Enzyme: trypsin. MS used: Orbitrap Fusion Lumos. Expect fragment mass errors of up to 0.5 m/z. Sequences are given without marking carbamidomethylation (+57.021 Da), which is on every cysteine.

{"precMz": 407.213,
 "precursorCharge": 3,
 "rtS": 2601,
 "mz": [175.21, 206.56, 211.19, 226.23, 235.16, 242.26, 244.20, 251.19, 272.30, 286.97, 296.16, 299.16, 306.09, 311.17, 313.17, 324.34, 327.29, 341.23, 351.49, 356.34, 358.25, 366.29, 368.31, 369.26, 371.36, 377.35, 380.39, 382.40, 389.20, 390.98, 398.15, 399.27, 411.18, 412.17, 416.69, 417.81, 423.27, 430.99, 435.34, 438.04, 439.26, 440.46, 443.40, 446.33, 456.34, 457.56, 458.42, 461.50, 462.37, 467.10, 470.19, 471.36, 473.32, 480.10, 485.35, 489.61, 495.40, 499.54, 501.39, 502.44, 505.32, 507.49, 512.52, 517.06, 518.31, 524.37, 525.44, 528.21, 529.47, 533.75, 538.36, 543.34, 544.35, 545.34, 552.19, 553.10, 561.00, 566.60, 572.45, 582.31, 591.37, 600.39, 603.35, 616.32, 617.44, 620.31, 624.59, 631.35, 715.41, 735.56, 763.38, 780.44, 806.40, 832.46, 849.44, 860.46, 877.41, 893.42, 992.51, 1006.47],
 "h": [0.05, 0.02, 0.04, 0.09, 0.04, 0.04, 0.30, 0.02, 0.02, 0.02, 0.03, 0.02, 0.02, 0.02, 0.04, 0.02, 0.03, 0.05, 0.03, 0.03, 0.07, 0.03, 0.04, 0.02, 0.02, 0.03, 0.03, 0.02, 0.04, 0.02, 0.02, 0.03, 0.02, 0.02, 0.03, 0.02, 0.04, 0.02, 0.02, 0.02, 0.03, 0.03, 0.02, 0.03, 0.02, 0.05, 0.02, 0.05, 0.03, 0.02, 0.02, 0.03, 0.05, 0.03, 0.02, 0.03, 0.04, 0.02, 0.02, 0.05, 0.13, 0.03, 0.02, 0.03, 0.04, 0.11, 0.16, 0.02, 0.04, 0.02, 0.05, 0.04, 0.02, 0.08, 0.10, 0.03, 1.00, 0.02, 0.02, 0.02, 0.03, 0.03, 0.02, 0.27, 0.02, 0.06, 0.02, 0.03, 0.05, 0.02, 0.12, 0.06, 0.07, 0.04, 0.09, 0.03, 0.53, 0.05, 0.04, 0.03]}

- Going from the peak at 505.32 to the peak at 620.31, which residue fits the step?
  The gap is 114.99, which matches aspartate (D), residue mass 115.03.

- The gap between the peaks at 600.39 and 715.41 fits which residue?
  The match is aspartate (D): gap 115.02, residue mass 115.03.

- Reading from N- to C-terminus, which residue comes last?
  Residue: lysine (K).

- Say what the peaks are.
  244.20: y2
505.32: y4
620.31: y5
780.44: y6
893.42: y7
525.44: y8²⁺
561.00: y9²⁺
327.29: b3
600.39: b5
715.41: b6
226.23: y2-H2O
763.38: y6-NH3
552.19: y9-H2O²⁺ or y9-NH3²⁺

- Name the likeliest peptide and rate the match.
  VARLCDFNPK (very strong, 99%)

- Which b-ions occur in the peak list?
  b3, b5 and b6.

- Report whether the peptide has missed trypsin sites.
  Cleavage did not occur after R3; the total is 1.

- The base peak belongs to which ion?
  The peak at m/z 561.00 is assigned to y9²⁺, which represents the last 9 residues (ARLCDFNPK), charge 2+.